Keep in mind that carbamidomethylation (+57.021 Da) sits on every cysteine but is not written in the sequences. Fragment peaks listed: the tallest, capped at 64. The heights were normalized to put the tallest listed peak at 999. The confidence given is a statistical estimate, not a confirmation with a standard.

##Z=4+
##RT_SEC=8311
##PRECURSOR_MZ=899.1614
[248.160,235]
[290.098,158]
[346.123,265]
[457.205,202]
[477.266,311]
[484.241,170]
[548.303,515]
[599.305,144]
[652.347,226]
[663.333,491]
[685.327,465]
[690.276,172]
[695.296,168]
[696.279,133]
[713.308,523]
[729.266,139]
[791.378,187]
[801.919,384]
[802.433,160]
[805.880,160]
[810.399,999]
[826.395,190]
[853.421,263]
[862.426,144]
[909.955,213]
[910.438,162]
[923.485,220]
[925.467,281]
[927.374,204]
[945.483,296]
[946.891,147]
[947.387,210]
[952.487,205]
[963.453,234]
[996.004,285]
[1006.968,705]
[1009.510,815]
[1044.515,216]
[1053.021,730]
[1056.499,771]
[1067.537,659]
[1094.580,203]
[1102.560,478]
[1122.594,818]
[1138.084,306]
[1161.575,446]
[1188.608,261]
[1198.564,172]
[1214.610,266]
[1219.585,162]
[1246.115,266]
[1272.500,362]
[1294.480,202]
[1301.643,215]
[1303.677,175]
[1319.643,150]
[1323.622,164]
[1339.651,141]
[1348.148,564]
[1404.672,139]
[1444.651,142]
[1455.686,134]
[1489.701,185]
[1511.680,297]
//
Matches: none found
Measured neutral mass: 3592.616 Da

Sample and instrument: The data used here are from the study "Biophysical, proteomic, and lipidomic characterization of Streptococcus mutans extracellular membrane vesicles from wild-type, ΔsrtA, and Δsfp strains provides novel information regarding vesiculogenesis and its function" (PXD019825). Derived from Streptococcus mutans serotype C. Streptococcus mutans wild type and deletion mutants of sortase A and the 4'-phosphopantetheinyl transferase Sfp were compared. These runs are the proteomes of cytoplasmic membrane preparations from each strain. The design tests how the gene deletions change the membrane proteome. Enzyme used for proteolysis: trypsin. Instrument of acquisition: Q Exactive HF.